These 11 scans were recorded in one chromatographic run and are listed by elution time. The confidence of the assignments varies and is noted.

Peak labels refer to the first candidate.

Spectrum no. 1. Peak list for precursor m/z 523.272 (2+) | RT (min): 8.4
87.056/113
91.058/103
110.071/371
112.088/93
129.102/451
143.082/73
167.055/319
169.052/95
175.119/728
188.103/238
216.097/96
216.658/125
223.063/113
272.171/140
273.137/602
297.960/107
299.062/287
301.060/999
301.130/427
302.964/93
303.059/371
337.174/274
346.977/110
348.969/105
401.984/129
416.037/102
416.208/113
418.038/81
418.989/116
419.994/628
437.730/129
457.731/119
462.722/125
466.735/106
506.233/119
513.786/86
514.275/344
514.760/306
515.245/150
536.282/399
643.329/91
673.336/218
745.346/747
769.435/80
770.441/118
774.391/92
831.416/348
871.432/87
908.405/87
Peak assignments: no ion series assigned
Candidates: unknown

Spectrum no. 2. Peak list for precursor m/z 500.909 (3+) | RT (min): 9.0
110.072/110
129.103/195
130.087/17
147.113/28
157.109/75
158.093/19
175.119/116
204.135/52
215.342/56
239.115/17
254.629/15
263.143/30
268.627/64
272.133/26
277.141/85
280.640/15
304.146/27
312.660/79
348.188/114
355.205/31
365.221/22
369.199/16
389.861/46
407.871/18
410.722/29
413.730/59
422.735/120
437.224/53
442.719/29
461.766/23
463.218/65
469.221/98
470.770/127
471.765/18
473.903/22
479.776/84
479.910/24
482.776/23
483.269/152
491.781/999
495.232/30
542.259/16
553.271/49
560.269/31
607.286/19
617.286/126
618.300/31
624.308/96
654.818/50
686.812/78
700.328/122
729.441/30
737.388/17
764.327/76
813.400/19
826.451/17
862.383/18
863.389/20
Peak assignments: no ion series assigned
Candidates: no reliable match

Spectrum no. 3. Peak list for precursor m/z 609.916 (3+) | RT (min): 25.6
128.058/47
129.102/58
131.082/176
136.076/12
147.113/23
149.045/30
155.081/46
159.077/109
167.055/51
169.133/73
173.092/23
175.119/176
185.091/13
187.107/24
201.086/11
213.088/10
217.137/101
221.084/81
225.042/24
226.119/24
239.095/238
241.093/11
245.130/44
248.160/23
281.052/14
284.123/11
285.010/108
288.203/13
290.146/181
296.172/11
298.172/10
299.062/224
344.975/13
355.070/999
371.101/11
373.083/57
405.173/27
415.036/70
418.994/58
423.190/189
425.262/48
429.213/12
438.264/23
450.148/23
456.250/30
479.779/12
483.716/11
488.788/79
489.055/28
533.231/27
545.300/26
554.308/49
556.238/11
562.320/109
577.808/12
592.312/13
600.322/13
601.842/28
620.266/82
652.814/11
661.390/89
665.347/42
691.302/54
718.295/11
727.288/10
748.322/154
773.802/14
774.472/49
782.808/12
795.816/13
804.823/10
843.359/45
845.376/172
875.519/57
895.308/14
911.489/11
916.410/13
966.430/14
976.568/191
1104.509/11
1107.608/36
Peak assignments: no ion series assigned
Candidates: no peptide assigned

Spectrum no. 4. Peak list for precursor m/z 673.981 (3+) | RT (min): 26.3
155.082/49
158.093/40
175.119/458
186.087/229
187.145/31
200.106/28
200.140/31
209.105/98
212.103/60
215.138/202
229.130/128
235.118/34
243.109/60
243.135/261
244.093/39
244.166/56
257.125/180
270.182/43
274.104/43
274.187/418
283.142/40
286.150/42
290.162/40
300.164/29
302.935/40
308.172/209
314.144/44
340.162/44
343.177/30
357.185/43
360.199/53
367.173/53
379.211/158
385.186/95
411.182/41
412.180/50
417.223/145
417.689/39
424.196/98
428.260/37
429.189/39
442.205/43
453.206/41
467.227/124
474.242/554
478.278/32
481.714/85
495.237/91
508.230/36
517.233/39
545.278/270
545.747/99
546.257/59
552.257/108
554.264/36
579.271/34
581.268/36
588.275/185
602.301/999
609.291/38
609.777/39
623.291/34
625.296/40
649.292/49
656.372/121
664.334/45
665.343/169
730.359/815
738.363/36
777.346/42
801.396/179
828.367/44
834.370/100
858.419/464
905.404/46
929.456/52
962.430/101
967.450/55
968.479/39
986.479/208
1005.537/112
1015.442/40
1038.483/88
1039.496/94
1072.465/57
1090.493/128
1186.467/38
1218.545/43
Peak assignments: no ion series assigned
Candidates: unidentified
Part of the spectrum fits: IEYDGAGAGAGAGAGAGAGAGGGGAR/3 at m/z 673.65, with 175.119 is y1 | 243.135 is b2 | 360.199 is y4 | 417.223 is y5 | 474.242 is y6 | 545.278 is y7 | 602.301 is y8 | 730.359 is y10 | 777.346 is b8 | 801.396 is y11 | 858.419 is y12 | 905.404 is b10 | 929.456 is y13 | 986.479 is y14 | 1218.545 is b15

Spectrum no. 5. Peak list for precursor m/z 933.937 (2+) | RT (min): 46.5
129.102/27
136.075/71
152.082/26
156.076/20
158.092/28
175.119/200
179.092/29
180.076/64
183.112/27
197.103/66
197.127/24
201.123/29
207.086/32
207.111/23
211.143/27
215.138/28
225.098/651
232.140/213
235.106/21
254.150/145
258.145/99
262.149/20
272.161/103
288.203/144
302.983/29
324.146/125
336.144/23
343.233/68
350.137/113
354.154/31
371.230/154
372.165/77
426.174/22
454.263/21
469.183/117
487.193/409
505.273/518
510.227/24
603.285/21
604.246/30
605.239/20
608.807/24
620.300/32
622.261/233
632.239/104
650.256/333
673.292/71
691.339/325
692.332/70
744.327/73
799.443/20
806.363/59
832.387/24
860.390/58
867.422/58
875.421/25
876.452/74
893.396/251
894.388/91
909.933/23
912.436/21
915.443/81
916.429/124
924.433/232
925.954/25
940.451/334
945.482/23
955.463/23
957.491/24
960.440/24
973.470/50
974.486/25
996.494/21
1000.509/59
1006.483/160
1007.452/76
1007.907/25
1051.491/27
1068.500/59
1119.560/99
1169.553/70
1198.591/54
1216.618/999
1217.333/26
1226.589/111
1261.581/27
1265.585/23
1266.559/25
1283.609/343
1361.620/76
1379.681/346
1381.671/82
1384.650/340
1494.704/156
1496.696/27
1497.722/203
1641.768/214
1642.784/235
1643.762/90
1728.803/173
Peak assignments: no ion series assigned
Candidates: not identified
Part of the spectrum fits: ISAVLTGGTQPVAYYDGR/2 at m/z 934.48, with 175.119 is y1 | 201.123 is b2 | 232.140 is y2 | 272.161 is b3 | 371.230 is b4 | 510.227 is y4 | 673.292 is y5 | 744.327 is y6 | 940.451 is y8 | 1169.553 is y10 | 1283.609 is y12 | 1384.650 is y13

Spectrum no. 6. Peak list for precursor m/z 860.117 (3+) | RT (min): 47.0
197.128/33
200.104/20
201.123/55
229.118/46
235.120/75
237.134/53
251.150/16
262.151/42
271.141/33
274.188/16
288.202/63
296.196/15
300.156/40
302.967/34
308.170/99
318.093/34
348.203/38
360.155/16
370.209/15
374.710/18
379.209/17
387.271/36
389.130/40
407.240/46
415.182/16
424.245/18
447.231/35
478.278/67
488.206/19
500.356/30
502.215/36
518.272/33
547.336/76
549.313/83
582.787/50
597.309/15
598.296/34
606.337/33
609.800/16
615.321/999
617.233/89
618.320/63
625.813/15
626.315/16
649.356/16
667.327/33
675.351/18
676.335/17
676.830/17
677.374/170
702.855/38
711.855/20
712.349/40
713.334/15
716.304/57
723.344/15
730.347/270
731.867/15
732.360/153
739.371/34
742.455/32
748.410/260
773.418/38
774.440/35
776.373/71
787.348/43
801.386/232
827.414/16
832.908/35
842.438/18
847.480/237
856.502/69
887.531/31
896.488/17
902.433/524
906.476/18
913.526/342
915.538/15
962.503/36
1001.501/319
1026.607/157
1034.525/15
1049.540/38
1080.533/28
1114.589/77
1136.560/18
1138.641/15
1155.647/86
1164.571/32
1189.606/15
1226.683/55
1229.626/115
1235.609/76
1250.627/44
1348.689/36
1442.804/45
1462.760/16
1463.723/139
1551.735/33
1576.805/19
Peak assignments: no ion series assigned
Candidates: not identified
Part of the spectrum fits: KAPHLPFDQTDTAELGNNQLVIR/3 at m/z 859.79, with 288.202 is y2 | 387.271 is y3 | 500.356 is y4 | 547.336 is b5 | 742.455 is y6 | 856.502 is y7 | 913.526 is y8 | 1026.607 is y9 | 1155.647 is y10 | 1226.683 is y11 | 1551.735 is b14

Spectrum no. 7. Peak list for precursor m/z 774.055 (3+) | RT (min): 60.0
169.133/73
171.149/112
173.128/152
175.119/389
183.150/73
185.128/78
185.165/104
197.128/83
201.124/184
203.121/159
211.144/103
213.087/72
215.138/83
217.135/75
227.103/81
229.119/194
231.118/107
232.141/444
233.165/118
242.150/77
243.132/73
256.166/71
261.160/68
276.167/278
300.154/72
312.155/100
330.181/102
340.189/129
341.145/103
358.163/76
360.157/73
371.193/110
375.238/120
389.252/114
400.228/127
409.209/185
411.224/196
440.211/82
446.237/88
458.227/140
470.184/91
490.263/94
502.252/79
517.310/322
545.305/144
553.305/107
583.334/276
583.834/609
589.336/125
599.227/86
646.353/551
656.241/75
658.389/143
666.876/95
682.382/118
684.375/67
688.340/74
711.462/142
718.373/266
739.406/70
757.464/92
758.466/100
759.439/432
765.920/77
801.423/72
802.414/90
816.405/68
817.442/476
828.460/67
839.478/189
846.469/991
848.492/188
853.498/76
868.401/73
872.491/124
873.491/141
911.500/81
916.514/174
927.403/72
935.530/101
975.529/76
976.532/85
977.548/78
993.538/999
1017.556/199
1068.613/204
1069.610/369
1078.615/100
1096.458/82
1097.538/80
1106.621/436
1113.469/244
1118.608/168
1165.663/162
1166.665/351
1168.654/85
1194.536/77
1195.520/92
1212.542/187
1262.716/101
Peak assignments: no ion series assigned
Candidates: none found

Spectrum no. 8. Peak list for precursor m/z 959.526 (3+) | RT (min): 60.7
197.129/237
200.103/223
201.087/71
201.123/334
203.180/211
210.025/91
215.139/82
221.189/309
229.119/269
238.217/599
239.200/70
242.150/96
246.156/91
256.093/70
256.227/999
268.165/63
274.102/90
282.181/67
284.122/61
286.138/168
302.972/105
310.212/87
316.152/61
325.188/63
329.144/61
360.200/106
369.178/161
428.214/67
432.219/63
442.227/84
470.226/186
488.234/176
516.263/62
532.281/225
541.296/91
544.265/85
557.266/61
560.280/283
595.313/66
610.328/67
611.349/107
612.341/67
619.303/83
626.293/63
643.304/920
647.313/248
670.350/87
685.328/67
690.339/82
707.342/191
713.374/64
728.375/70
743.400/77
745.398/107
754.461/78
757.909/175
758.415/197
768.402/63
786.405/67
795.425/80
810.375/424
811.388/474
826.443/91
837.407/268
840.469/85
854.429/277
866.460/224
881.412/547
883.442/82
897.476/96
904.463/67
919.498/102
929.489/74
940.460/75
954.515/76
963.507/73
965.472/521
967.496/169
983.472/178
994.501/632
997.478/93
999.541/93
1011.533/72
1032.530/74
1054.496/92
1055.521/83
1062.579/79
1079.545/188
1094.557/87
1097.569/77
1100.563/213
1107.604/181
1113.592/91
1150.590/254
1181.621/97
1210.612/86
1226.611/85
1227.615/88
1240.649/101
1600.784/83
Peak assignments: no ion series assigned
Candidates: unassigned

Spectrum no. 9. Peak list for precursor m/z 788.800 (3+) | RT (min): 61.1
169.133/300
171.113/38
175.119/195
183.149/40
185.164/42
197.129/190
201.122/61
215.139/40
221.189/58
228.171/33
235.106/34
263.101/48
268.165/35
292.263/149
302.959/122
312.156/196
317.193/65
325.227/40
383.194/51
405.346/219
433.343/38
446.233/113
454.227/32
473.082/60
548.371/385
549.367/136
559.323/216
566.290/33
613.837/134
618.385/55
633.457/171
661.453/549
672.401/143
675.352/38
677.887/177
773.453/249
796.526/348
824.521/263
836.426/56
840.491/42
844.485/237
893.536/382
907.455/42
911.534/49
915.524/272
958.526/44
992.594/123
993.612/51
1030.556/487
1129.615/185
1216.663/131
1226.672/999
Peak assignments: no ion series assigned
Candidates: unassigned

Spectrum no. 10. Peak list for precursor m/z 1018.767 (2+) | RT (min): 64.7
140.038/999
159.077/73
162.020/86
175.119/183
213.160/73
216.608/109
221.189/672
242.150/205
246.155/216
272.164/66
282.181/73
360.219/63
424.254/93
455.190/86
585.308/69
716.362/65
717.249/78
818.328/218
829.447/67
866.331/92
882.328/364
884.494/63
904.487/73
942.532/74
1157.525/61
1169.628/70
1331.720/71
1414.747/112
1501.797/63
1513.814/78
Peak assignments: no ion series assigned
Candidates: no reliable match

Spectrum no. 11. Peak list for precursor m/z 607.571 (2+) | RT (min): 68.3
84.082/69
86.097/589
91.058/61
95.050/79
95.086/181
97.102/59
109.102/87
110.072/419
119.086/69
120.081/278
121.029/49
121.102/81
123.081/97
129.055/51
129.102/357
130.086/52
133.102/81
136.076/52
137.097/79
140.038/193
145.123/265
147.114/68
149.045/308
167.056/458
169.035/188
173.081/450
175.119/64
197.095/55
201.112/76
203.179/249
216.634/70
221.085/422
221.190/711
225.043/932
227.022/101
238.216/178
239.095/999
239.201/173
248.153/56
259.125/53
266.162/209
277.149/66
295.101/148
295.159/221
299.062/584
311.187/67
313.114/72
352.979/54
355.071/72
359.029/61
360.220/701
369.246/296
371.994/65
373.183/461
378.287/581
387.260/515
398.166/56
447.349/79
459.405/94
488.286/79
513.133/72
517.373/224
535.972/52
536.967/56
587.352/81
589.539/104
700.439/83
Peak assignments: no ion series assigned
Candidates: no reliable match

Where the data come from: The biological material was derived from Frankia alni ACN14a. Conditions of this sample: strain: ACN14a. Proteolytic enzyme: trypsin. Data acquired on Q Exactive.